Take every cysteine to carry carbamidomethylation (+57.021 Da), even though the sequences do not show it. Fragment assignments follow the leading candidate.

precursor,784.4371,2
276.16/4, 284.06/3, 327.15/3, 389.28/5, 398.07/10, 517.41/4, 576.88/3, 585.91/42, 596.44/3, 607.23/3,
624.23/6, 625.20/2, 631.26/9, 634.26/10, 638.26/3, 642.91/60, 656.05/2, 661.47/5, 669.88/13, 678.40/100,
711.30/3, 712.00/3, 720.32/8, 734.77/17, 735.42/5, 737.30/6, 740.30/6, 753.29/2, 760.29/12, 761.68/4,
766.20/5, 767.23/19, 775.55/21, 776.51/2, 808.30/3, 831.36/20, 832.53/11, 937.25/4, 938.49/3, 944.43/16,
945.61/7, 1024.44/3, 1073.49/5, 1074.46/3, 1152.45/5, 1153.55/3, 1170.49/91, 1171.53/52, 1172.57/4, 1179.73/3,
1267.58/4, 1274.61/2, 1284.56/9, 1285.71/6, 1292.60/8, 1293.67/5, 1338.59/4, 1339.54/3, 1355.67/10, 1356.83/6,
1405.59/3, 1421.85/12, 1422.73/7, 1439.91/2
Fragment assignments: y2 at 276.16, y3 at 389.28, y5 at 631.26, y6 at 760.29, y7 at 831.36, y8 at 944.43, y9 at 1073.49, y10 at 1170.49, y10(2+) at 585.91, y11 at 1284.56, y11(2+) at 642.91, y12 at 1355.67, y12(2+) at 678.40, y13(2+) at 734.77, b3 at 284.06, b4 at 398.07, b6 at 624.23, b7 at 737.30, b8 at 808.30, b9 at 937.25, b12 at 1292.60, b13 at 1421.85, y10-H2O at 1152.45, y11-NH3 at 1267.58, y12-NH3 at 1338.59, b6-NH3 at 607.23, b7-NH3 at 720.32, b12-H2O at 1274.61, y11-H2O(2+) or y11-NH3(2+) at 634.26, p-H2O(2+) at 775.55, b6 isotope at 625.20, y7 isotope at 832.53, y8 isotope at 945.61, y9 isotope at 1074.46, y10 isotope at 1171.53, y11 isotope at 1285.71, b12 isotope at 1293.67, y12-NH3 isotope at 1339.54, y12 isotope at 1356.83, b13 isotope at 1422.73
Proposed peptide: VLANPELAENKLEK - 0.99
Molecular formula: C69H118N18O23; Monoisotopic mass: 1566.8617 Da; Precursor error: -1.3 ppm; Backbone bonds with an ion: 12 of 13; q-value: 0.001; Measured neutral mass: 1566.860 Da; Order not fixed by the main ion series: N10-K11

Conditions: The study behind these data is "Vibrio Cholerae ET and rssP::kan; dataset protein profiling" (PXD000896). Species sampled: Vibrio cholerae. The sample: strain: N16961 (El Tor O1); material: culture supernatant; genotype: wild type; medium: LB broth; fraction: gel segment 10. Enzyme used for proteolysis: trypsin. The peptides were measured on LTQ Orbitrap Velos. Fragment m/z values are accurate only to about 0.5.